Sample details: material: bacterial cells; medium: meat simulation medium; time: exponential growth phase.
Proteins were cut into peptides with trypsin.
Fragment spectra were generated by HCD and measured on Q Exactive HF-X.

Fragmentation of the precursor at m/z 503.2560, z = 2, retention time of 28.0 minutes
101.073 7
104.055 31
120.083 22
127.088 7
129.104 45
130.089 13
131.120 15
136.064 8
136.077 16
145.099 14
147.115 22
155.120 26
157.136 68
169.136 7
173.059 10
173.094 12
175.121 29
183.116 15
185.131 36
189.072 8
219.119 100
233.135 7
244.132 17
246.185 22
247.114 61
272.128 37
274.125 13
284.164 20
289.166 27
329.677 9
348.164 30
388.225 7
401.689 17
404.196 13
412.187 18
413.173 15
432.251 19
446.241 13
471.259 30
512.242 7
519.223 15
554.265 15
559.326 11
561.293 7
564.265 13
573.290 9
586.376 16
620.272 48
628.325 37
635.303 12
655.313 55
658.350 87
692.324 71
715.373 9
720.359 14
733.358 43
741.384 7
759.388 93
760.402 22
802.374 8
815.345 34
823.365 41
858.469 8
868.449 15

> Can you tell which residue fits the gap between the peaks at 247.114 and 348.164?
The spacing comes out at 101.050. That corresponds to threonine (T), residue mass 101.048.

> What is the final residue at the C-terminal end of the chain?
Lysine (K).

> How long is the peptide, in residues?
The peptide has 9 residues.

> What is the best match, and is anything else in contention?
M(ox)VTPEGEVK
How sure: high, 99%

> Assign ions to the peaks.
147.115 -> y1 | 246.185 -> y2 | 432.251 -> y4 | 561.293 -> y5 | 658.350 -> y6 | 329.677 -> y6^2 | 858.469 -> y8 | 247.114 -> b2 | 348.164 -> b3 | 129.104 -> y1-18 | 130.089 -> y1-17 | 741.384 -> y7-18 | 183.116 -> b2-64 | 284.164 -> b3-64 | 219.119 -> a2 | 471.259 -> parent-64^2 | 413.173 -> internal PEGE | 512.242 -> internal PEGEV | 104.055 -> Imm-M

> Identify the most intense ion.
At m/z 219.119: a2, corresponding to the first 2 residues (MV), charge 1+, minus CO.